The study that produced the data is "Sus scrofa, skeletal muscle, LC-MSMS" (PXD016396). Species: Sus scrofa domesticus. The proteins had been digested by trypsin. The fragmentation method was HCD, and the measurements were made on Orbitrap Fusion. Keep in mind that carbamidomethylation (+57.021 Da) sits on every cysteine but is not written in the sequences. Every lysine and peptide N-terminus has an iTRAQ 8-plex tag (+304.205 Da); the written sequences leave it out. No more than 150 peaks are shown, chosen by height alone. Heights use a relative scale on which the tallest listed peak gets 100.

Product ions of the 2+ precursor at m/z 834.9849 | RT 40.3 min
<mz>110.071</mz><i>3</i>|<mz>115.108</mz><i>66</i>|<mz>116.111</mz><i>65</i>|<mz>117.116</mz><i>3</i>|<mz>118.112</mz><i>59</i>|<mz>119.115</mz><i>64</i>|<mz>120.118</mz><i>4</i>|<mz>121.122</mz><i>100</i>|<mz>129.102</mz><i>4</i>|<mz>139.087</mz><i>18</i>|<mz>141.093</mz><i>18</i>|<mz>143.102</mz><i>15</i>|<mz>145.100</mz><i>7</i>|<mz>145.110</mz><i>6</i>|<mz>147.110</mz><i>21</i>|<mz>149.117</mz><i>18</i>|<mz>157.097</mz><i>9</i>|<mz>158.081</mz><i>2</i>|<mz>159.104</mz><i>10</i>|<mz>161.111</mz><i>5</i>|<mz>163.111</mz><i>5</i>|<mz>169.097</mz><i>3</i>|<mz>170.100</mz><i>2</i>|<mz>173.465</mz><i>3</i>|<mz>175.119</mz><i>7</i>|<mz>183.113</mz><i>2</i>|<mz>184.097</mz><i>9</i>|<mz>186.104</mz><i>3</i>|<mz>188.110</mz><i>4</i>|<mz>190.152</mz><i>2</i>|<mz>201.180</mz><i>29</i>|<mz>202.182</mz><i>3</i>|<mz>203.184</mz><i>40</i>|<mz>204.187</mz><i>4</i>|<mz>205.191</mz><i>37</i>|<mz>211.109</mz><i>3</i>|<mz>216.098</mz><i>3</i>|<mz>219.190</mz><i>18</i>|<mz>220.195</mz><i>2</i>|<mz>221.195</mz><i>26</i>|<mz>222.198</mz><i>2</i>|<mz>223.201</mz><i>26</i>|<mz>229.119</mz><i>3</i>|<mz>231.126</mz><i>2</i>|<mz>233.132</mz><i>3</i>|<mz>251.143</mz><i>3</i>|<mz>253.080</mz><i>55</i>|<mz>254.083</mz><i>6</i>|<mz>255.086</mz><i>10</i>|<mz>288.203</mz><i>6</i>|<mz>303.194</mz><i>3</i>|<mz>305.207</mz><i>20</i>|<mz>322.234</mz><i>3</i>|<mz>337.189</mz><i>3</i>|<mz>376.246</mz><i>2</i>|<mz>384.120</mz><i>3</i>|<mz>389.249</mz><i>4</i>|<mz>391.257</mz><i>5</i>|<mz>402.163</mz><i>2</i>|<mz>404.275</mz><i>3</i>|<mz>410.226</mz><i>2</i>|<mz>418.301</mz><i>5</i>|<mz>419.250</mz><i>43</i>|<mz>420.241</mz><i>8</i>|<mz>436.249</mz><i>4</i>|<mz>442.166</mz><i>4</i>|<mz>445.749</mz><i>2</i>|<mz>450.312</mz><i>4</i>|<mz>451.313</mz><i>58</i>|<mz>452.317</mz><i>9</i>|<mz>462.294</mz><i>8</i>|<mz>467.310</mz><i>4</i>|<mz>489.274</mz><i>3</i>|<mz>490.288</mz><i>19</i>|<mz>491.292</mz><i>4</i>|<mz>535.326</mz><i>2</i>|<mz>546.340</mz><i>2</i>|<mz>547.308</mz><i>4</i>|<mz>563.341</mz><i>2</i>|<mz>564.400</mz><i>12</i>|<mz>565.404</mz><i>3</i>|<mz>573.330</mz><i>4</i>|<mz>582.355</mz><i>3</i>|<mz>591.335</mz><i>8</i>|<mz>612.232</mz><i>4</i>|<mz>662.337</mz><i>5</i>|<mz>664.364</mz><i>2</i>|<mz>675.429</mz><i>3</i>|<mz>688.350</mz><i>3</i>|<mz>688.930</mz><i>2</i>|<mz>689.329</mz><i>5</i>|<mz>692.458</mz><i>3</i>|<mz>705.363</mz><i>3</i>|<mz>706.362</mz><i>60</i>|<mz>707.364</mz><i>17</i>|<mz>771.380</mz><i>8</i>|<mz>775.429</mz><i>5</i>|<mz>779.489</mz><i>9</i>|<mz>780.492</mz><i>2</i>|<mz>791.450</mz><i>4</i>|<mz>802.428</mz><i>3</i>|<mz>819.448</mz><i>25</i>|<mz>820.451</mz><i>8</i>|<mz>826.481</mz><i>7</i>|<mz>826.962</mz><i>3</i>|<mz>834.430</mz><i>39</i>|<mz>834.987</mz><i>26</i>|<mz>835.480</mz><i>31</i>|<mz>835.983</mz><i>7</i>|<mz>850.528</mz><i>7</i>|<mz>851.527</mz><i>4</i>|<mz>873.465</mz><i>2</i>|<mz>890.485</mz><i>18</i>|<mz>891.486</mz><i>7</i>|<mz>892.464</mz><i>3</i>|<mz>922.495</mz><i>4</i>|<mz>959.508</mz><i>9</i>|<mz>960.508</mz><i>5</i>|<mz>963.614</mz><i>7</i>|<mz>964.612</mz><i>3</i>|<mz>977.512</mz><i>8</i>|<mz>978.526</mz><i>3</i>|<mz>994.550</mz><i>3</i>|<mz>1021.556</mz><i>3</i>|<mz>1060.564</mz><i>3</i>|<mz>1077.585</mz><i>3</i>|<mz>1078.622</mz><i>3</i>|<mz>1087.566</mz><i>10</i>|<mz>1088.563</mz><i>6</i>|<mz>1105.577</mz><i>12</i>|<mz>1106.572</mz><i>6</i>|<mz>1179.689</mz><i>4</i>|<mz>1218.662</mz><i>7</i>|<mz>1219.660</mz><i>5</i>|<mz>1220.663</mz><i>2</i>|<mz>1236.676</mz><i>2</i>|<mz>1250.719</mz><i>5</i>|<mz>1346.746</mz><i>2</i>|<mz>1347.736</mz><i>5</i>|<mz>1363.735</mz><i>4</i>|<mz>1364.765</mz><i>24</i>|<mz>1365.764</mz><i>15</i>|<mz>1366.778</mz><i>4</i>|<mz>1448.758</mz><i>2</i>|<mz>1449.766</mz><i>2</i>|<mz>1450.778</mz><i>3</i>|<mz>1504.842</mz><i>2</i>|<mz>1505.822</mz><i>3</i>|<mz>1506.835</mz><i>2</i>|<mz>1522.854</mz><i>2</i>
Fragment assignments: 451.313 = y1, 564.400 = y2, 692.458 = y3, 779.489 = y4, 850.528 = y5, 963.614 = y6, 1078.622 = y7, 1179.689 = y8, 1250.719 = y9, 419.250 = b1, 490.288 = b2, 591.335 = b3, 706.362 = b4, 819.448 = b5, 890.485 = b6, 977.512 = b7, 1105.577 = b8, 1218.662 = b9, 675.429 = y3-NH3, 573.330 = b3-H2O, 688.350 = b4-H2O, 689.329 = b4-NH3, 802.428 = b5-NH3, 873.465 = b6-NH3, 959.508 = b7-H2O, 1087.566 = b8-H2O, 391.257 = a1, 462.294 = a2, 563.341 = a3, 791.450 = a5, 1077.585 = a8, 826.481 = parent-NH3++, 834.987 = parent++, 115.108 = tag reporter, 116.111 = tag reporter, 117.116 = tag reporter, 118.112 = tag reporter, 119.115 = tag reporter, 120.118 = tag reporter, 121.122 = tag reporter, 452.317 = y1 13C, 491.292 = b2 13C, 565.404 = y2 13C, 707.364 = b4 13C, 780.492 = y4 13C, 820.451 = b5 13C, 851.527 = y5 13C, 891.486 = b6 13C, 960.508 = b7-H2O 13C, 964.612 = y6 13C, 1088.563 = b8-H2O 13C, 1106.572 = b8 13C, 1219.660 = b9 13C, 1220.663 = b9 13C2
Peptide: NATDIASQIK
Posterior probability: 99%
Alternatives: none found
PTMs: only the fixed ones; Monoisotopic mass: 1667.9668 Da; Mass error: -6.9 ppm; Intensity explained: 53%; Residues whose order the peaks leave open: none